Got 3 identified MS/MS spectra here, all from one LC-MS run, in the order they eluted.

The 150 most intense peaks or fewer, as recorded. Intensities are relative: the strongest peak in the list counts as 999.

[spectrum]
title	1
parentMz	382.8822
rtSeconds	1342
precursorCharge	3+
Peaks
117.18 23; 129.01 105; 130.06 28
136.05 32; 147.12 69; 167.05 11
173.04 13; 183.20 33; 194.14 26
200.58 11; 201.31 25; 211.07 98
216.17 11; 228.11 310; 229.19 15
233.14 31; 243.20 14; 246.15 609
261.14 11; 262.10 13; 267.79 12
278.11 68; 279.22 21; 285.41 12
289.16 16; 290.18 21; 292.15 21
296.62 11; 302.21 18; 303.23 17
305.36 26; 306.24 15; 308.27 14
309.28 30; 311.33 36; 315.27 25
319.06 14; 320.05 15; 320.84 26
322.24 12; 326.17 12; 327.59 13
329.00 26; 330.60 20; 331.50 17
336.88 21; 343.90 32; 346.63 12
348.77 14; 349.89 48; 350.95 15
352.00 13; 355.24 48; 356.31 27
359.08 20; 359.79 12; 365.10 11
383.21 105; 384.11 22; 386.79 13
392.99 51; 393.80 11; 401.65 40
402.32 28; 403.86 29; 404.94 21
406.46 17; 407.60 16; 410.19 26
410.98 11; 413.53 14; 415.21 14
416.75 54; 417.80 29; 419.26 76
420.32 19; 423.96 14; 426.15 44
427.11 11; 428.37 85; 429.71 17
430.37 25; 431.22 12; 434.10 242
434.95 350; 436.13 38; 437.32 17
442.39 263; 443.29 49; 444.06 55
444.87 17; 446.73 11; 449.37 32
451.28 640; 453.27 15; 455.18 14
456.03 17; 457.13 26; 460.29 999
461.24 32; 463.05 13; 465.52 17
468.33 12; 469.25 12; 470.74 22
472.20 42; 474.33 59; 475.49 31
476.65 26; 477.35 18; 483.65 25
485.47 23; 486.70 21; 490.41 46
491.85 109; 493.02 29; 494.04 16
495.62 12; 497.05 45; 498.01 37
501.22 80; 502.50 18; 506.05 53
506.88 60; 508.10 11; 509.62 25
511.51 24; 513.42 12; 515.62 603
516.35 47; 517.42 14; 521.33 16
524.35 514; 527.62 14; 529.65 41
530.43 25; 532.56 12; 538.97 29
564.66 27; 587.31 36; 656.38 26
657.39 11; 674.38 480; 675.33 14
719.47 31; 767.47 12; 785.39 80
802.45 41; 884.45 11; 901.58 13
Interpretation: VQSLTKEDVK (confidence 99%)
Modifications: none
Chemical formula: C49H87N13O18
Source protein: Excitatory amino acid transporter 1 (Slc1a3, P56564)
Precursor neutral mass: 1145.625 Da
Fragment ions:
- 147.12: y1 +K
- 246.15: y2 +V
- 719.47: y6
- 460.29: y8++ +SL
- 524.35: y9++ +Q
- 228.11: b2 +VQ
- 315.27: b3 +S
- 428.37: b4 +L
- 451.28: b8++
- 501.22: b9++ +V
- 129.01: y1-H2O
- 211.07: b2-NH3
- 442.39: b8-H2O++
- 491.85: b9-H2O++

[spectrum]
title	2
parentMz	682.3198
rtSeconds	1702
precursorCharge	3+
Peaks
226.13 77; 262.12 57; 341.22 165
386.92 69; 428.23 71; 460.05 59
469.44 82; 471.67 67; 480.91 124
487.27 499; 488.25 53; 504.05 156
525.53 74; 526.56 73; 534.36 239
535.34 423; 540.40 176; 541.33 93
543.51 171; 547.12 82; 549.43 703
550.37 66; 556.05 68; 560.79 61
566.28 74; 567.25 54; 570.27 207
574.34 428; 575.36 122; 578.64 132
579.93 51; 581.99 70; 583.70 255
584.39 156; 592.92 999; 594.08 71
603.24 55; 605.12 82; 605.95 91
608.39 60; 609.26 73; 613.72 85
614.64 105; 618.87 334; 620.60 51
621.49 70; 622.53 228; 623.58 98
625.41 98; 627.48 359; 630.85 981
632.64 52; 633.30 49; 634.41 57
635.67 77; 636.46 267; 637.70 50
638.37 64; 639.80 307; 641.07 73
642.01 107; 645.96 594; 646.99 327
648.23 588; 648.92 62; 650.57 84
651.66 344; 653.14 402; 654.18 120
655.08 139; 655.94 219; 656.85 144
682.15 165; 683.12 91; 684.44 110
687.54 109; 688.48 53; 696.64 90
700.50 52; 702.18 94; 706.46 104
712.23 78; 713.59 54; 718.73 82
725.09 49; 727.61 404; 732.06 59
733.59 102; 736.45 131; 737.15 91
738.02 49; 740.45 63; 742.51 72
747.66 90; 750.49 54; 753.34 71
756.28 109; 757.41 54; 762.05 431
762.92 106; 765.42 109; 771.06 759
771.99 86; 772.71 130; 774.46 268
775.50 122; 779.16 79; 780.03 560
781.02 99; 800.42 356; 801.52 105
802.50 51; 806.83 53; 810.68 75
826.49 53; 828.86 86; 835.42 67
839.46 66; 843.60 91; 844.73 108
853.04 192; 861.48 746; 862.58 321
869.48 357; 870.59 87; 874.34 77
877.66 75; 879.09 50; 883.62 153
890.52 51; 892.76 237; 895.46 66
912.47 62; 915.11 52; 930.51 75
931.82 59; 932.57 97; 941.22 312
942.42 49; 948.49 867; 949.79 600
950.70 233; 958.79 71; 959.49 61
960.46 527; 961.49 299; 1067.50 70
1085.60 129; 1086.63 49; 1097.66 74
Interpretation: SPRPQSFC[+57.0215]HSSSISPQDK (confidence 99%)
Modifications: carbamidomethylation on C8
Chemical formula: C85H133N27O30S
Precursor neutral mass: 2043.938 Da
Fragment ions:
- 262.12: y2 +DK
- 487.27: y4 +PQ
- 574.34: y5 +S
- 687.54: y6 +I
- 774.46: y7 +S
- 861.48: y8 +S
- 948.49: y9 +S
- 1085.60: y10 +H
- 543.51: y10++
- 740.45: y13++ +SFC[+57.0215]
- 853.04: y15++ +PQ
- 341.22: b3 +SPR
- 566.28: b5 +PQ
- 800.42: b7 +SF
- 960.46: b8 +C[+57.0215]
- 480.91: b8++
- 549.43: b9++ +H
- 592.92: b10++ +S
- 636.46: b11++ +S
- 736.45: b13++ +SI
- 780.03: b14++ +S
- 828.86: b15++ +P
- 949.79: b17++ +QD
- 540.40: b9-H2O++
- 771.06: b14-H2O++
- 883.62: b16-H2O++
- 625.41: a6
- 488.25: y4 isotope
- 575.36: y5 isotope
- 688.48: y6 isotope
- 775.50: y7 isotope
- 801.52: b7 isotope
- 862.58: y8 isotope
- 961.49: b8 isotope
- 1086.63: y10 isotope

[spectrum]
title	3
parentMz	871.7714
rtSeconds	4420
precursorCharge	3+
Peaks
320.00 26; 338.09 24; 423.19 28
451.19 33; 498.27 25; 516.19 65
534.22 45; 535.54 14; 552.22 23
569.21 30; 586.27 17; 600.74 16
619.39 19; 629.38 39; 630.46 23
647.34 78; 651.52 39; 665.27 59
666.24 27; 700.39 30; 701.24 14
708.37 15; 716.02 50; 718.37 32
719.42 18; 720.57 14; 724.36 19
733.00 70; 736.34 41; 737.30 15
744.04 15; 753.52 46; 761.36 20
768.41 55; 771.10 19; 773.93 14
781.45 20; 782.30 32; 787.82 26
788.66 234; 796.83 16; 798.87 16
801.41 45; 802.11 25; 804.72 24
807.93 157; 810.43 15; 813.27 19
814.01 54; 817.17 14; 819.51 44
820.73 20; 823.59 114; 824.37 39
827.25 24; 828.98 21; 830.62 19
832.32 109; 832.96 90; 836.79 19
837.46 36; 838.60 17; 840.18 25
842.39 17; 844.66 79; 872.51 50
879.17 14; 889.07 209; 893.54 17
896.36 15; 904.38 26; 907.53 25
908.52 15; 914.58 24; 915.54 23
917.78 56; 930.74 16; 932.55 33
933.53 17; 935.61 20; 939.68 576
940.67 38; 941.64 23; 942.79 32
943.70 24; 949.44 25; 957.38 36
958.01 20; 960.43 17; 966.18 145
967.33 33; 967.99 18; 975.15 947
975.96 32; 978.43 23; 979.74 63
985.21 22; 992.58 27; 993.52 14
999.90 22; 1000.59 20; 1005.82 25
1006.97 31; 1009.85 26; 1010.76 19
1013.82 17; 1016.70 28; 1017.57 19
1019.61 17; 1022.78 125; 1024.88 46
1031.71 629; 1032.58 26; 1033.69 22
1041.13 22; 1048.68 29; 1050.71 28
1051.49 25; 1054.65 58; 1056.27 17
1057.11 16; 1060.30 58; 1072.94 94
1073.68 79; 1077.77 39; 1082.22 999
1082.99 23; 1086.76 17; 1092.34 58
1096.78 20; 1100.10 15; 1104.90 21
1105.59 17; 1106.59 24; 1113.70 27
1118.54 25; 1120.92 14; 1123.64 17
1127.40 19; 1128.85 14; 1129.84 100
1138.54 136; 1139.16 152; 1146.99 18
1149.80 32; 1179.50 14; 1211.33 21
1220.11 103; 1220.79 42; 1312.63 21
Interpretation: SSYLTLATLQAYTSM[+15.9949]HLFFQFK (confidence 99%)
Modifications: oxidation on M15
Chemical formula: C123H181N27O34S
Precursor neutral mass: 2612.292 Da
Fragment ions:
- 569.21: y4
- 1113.70: y8
- 832.32: y13++
- 889.07: y14++ +L
- 939.68: y15++ +T
- 975.15: y16++ +A
- 1031.71: y17++ +L
- 1082.22: y18++ +T
- 1138.54: y19++ +L
- 1220.11: y20++ +Y
- 338.09: b3 +SSY
- 451.19: b4 +L
- 665.27: b6 +TL
- 736.34: b7 +A
- 837.46: b8 +T
- 1312.63: b12
- 823.59: y13-H2O++
- 1072.94: y18-H2O++
- 1129.84: y19-H2O++
- 807.93: y20-H2O+++
- 966.18: y16-H2O++ or y7
- 1022.78: y17-H2O++ or b18++
- 666.24: b6 isotope
- 737.30: b7 isotope
- 838.60: b8 isotope

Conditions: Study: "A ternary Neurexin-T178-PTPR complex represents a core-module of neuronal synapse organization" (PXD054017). Species listed for the study: Mus musculus and Rattus norvegicus. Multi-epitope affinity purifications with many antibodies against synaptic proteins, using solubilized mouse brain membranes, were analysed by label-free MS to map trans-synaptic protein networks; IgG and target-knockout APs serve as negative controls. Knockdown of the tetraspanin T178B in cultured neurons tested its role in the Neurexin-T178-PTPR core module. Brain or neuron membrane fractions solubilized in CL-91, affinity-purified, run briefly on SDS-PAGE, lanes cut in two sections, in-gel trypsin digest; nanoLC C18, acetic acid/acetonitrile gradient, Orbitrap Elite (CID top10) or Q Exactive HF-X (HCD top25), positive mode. Protein digestion was performed with trypsin. The spectra were recorded with CID fragmentation. Fragments were measured at unit resolution, so match them within 0.5 m/z.